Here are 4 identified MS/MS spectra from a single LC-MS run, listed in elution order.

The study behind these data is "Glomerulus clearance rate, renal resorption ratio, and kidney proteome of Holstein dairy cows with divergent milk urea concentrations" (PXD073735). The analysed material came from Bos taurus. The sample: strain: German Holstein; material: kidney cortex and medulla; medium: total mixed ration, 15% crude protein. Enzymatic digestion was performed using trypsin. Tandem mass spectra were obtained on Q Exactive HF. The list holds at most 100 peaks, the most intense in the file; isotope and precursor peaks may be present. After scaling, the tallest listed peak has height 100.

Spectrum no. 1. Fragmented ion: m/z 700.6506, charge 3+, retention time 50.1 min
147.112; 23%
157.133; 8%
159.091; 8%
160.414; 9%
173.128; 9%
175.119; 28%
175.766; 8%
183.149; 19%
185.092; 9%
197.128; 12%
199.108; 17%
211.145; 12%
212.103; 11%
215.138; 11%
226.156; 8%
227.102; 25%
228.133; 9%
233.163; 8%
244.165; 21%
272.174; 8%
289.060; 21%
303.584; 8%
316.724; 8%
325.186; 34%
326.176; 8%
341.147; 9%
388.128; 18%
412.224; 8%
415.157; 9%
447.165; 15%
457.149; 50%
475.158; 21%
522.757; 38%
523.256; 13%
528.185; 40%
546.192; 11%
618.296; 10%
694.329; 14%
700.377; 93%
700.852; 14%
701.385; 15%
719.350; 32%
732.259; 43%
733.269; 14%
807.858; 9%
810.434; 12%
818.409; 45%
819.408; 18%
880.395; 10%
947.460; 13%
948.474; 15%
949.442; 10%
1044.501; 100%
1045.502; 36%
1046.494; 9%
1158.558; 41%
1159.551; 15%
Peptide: HC(triox)VSAGEPINPEVTEQWR 90%
Peak labels: 159.09 immonium W, 175.12 y1, 183.15 internal PI-CO, 199.11 internal EP-CO, 211.15 internal PI, 212.10 internal NP, 227.10 internal EP, 228.13 internal IN, 289.06 b2, 325.19 internal PIN, 341.15 internal NPE, 388.13 b3, 415.16 b8²⁺, 447.17 a4, 457.15 b4-H2O, 475.16 b4, 522.76 y8²⁺, 523.26 y8²⁺ iso1, 528.19 b5-H2O, 546.19 b5, 618.30 y4, 719.35 y5, 732.26 b7, 733.27 b7 iso1, 818.41 y6, 819.41 y6 iso1, 947.46 y7, 1044.50 y8, 1045.50 y8 iso1, 1158.56 y9

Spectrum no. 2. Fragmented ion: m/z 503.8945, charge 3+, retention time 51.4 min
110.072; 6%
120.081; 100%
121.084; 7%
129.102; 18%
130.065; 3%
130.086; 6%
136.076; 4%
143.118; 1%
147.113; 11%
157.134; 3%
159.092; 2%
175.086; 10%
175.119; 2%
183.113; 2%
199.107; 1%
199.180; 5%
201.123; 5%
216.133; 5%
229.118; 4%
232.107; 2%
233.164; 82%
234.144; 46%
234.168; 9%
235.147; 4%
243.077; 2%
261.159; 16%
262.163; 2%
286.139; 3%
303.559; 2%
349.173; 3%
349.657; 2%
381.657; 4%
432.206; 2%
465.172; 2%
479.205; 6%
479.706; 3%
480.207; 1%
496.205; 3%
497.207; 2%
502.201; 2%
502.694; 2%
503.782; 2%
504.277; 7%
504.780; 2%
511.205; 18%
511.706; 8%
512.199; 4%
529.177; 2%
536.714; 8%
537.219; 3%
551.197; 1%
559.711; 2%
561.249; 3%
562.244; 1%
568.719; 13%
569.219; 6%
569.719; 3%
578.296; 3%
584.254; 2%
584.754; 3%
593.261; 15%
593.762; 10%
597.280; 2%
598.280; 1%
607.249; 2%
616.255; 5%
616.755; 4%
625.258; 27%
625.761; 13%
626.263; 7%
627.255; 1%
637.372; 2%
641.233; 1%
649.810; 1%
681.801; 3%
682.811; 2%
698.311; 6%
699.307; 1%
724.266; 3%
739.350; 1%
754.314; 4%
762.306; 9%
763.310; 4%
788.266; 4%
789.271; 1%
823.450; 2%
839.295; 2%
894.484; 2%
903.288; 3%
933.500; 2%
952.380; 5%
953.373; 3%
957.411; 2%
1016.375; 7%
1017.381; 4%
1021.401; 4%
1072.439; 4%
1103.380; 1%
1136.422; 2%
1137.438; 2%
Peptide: FILDGW(ox)HEM(ox)DSK 90%
Peak labels: 110.07 immonium H, 120.08 immonium F, 121.08 immonium F iso1, 129.10 y1-H2O, 130.09 y1-NH3, 147.11 y1, 159.09 immonium W, 175.09 y3²⁺, 201.12 internal LD-CO, 216.13 y2-H2O, 229.12 internal LD, 233.16 a2, 234.14 y2, 234.17 a2 iso1, 235.15 y2 iso1, 261.16 b2, 262.16 b2 iso1, 286.14 internal LDG, 349.17 y3, 349.66 y6-CH4SO²⁺, 381.66 y6²⁺, 432.21 y4-CH4SO, 479.21 y8-CH4SO²⁺, 479.71 y8-CH4SO²⁺ iso1, 480.21 y8-CH4SO²⁺ iso2, 496.21 y4, 497.21 y4 iso1, 502.20 y8-H2O²⁺, 511.21 y8²⁺, 511.71 y8²⁺ iso1, 559.71 y9-H2O²⁺, 561.25 y5-CH4SO, 568.72 y9²⁺, 569.22 y9²⁺ iso1, 569.72 y9²⁺ iso2, 616.26 y10-H2O²⁺, 616.76 y10-H2O²⁺ iso1, 681.80 y11²⁺, 698.31 y6-CH4SO, 699.31 y6-CH4SO iso1, 762.31 y6, 763.31 y6 iso1, 1021.40 y8, 1136.42 y9

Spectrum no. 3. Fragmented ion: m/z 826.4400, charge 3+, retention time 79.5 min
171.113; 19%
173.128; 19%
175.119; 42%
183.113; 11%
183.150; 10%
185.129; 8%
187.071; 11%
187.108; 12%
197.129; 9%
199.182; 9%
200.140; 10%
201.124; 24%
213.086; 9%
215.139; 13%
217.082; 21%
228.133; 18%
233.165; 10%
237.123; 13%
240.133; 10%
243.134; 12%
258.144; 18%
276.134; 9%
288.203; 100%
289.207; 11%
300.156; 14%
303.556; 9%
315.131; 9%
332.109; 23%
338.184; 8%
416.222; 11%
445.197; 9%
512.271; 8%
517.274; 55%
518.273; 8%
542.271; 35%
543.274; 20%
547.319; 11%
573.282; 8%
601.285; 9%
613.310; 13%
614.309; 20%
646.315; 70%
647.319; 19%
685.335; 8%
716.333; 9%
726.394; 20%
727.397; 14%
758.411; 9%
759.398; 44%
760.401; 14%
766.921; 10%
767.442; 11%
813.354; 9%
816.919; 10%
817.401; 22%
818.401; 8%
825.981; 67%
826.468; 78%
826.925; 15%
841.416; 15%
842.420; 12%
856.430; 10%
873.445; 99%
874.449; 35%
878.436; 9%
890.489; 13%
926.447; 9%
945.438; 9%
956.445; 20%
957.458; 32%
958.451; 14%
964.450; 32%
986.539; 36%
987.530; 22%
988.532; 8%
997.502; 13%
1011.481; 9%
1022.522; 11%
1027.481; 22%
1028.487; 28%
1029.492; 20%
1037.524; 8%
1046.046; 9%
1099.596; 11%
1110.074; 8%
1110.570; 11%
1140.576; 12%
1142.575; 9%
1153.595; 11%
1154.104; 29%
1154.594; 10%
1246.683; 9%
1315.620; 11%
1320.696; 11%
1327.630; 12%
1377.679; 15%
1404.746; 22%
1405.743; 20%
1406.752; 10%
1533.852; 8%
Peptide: GISEDVTELKGTFLINLEGGDIR as its M+1 isotope 99%
Peak labels: 171.11 b2, 173.13 internal IS-CO, 175.12 y1, 183.11 internal IS-H2O, 187.07 internal EG, 200.14 internal IN-CO, 201.12 internal IS, 215.14 internal EL-CO, 217.08 internal SE, 228.13 internal IN, 240.13 b3-H2O, 243.13 internal EL, 258.14 b3, 288.20 y2, 289.21 y2 iso1, 300.16 internal LEG, 332.11 internal SED, 517.27 y5, 518.27 y5 iso1, 601.29 b6, 646.32 y6, 647.32 y6 iso1, 758.41 y14-NH3²⁺, 759.40 y7, 760.40 y7 iso1, 766.92 y14²⁺, 813.35 b8-H2O, 856.43 y8-NH3, 873.45 y8, 874.45 y8 iso1, 926.45 b9-H2O, 986.54 y9, 1037.52 b20²⁺, 1099.60 y10, 1110.07 y20²⁺, 1110.57 y20²⁺ iso1, 1142.58 b22-H2O²⁺, 1153.60 y21²⁺, 1154.10 y21²⁺ iso1, 1246.68 y11, 1377.68 b13, 1404.75 y13, 1405.74 y13 iso1, 1406.75 y13 iso2

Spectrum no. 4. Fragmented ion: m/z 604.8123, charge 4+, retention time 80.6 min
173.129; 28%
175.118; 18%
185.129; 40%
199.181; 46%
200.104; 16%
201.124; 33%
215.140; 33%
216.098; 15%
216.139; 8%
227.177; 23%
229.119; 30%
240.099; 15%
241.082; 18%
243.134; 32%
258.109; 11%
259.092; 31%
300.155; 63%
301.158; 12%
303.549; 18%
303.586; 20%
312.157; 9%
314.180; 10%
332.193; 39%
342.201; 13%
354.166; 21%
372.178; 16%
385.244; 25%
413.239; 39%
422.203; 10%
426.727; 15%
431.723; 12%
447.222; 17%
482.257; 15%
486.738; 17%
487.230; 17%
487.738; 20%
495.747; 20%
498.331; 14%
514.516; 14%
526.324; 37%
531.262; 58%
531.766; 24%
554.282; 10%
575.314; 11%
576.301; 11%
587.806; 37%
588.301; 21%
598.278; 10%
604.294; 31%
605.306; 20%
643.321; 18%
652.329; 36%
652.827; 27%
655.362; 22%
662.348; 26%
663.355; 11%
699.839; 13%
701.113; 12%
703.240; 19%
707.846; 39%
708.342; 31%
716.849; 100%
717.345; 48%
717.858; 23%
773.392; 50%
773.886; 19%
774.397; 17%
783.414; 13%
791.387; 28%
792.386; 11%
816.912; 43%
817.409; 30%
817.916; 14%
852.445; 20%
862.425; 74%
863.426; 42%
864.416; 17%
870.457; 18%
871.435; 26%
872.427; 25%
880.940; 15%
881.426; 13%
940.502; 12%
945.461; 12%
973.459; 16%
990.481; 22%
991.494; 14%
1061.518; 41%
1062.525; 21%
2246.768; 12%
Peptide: LADLLEQSLEELAQAESKDQGK as its M+1 isotope 99%
Peak labels: 173.13 internal SL-CO, 185.13 b2, 199.18 internal LL-CO, 200.10 internal AQ, 201.12 internal SL, 215.14 internal LE-CO, 216.10 internal QS, 227.18 internal LL, 229.12 internal DL, 240.10 internal EQ-H2O, 241.08 internal EE-H2O, 243.13 internal LE, 258.11 internal EQ, 259.09 internal EE, 300.16 b3, 301.16 b3 iso1, 314.18 y3-H2O, 332.19 y3, 342.20 internal DLL, 354.17 internal LEE-H2O, 372.18 internal LEE, 385.24 a4, 413.24 b4, 431.72 y8²⁺, 447.22 y4, 486.74 y9-H2O²⁺, 487.23 y9-NH3²⁺, 495.75 y9²⁺, 498.33 a5, 526.32 b5, 531.26 y10²⁺, 531.77 y10²⁺ iso1, 575.31 y5, 587.81 y11²⁺, 643.32 y12-H2O²⁺, 652.33 y12²⁺, 652.83 y12²⁺ iso1, 655.36 b6, 662.35 y6, 663.36 y6 iso1, 707.85 y13-H2O²⁺, 708.34 y13-H2O²⁺ iso1, 716.85 y13²⁺, 717.35 y13²⁺ iso1, 773.39 y14²⁺, 773.89 y14²⁺ iso1, 783.41 b7, 791.39 y7, 792.39 y7 iso1, 816.91 y15²⁺, 817.41 y15²⁺ iso1, 817.92 y15²⁺ iso2, 852.45 b8-H2O, 862.43 y8, 863.43 y8 iso1, 870.46 b8, 872.43 y16-NH3²⁺, 880.94 y16²⁺, 945.46 y17²⁺, 973.46 y9-NH3, 990.48 y9, 1061.52 y10, 1062.53 y10 iso1